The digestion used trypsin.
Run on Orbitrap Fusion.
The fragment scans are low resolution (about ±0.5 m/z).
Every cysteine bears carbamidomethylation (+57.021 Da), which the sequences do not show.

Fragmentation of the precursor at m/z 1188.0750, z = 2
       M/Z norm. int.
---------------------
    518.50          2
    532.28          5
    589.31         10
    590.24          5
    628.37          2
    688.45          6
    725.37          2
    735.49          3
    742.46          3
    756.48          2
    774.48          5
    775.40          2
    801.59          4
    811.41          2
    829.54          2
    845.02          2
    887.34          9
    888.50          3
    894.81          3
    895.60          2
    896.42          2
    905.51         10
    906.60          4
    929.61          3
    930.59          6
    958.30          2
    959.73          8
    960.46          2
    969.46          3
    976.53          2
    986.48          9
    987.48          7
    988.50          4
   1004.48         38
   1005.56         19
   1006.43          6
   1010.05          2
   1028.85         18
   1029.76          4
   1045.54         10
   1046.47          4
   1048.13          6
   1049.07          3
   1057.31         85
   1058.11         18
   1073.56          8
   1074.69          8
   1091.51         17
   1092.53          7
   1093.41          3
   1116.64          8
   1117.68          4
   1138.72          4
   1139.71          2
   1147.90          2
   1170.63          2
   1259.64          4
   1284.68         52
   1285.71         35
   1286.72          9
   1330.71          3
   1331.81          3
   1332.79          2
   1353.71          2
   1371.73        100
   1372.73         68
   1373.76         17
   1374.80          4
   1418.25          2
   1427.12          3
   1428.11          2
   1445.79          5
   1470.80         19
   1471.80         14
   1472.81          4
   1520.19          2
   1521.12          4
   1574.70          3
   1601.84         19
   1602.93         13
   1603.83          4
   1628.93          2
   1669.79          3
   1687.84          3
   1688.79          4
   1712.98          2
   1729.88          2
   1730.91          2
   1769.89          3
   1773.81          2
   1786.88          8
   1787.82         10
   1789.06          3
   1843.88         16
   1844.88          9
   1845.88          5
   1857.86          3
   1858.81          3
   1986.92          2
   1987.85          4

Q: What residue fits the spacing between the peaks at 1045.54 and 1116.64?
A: The spacing of 71.10 matches alanine (A), whose residue mass is 71.04.

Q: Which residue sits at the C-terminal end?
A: Lysine, K.

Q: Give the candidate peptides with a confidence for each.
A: VYGPDGGQMVSPAADELVAEIEK
Match confidence: 99%

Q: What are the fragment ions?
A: 532.28: b5+ | 589.31: b6+ or y5+ | 628.37: b7-H2O+ | 688.45: y6+ | 774.48: b8+ | 775.40: b8+ 13C | 887.34: b9-H2O+ | 905.51: b9+ | 906.60: b9+ 13C | 930.59: y8+ | 976.53: a10+ | 986.48: b10-H2O+ | 1004.48: b10+ | 1005.56: b10+ 13C | 1028.85: y20++ | 1045.54: y9+ | 1046.47: y9+ 13C | 1057.31: y21++ | 1073.56: b11-H2O+ | 1091.51: b11+ | 1092.53: b11+ 13C | 1116.64: y10+ | 1117.68: y10+ 13C | 1138.72: y22++ | 1259.64: b13+ | 1284.68: y12+ | 1285.71: y12+ 13C | 1330.71: b14+ | 1353.71: y13-H2O+ | 1371.73: y13+ | 1372.73: y13+ 13C | 1445.79: b15+ | 1470.80: y14+ | 1471.80: y14+ 13C | 1574.70: b16+ | 1601.84: y15+ | 1602.93: y15+ 13C | 1669.79: b17-H2O+ | 1687.84: b17+ | 1688.79: b17+ 13C | 1729.88: y16+ | 1730.91: y16+ 13C | 1786.88: y17+ or b18+ | 1843.88: y18+ | 1844.88: y18+ 13C | 1857.86: b19+ | 1858.81: b19+ 13C | 1986.92: b20+

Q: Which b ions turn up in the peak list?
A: b5, b8, b9, b10, b11, b13, b14, b15, b16, b17, b19 and b20.

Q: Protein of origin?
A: Phosphoglucomutase (B2M23_05965, A0AAC9W2L6), residues 156 to 178; number of other genes with the same peptide: 1.

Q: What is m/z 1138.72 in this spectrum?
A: m/z 1138.72 represents y22++, namely the last 22 residues (YGPDGGQMVSPAADELVAEIEK), charge 2+.

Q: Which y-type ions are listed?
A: y6, y8, y9, y10, y12, y13, y14, y15, y16, y18, y20, y21 and y22.